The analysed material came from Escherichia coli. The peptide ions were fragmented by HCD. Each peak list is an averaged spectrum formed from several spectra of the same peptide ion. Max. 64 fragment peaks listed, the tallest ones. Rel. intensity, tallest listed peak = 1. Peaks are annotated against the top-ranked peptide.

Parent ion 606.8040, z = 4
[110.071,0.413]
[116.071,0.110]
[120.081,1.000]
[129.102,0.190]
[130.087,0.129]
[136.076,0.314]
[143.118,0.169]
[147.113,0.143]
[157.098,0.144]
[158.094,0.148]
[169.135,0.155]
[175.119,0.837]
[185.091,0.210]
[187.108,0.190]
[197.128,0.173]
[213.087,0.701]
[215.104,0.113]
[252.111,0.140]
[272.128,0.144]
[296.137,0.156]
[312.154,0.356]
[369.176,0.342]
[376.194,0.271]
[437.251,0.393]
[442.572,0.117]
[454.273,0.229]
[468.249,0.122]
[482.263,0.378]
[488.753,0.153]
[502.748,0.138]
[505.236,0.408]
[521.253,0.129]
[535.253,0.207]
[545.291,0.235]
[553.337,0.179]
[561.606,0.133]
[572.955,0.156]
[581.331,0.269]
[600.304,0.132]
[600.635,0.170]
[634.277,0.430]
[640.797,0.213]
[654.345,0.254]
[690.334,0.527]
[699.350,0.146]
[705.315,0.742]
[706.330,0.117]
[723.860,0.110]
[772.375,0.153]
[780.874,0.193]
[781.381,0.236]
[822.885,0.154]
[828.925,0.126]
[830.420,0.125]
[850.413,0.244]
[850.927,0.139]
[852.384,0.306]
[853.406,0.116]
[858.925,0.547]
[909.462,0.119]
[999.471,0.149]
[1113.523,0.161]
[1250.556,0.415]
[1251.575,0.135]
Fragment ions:
* 110.071 = imm(H)
* 120.081 = imm(F)
* 158.094 = y1-NH3
* 169.135 = a2
* 175.119 = y1
* 197.128 = b2
* 272.128 = int. DVG
* 296.137 = int. ASH
* 312.154 = b3
* 369.176 = int. PDVG
* 376.194 = y3
* 468.249 = b5
* 482.263 = int. PDVGI
* 505.236 = y4
* 553.337 = a6
* 581.331 = b6
* 634.277 = y5
* 705.315 = y6
* 706.330 = y6 M+1
* 852.384 = y7
* 999.471 = y8
Top hit: VPDVGIVVASHVHN[Deamidated]FFAEESNR (prob. 99%)
Modified residues: deamidation on N14; Molecular formula: C108H162N30O34; Calculated monoisotopic mass: 2423.1870 Da; Backbone bonds with an ion: 11 of 21; Protein match: DNA ligase (ligA, P15042); Position in protein: 549-570; Stretches of unproven order: V1-P2, V4-G5, V7-N14, S20-N21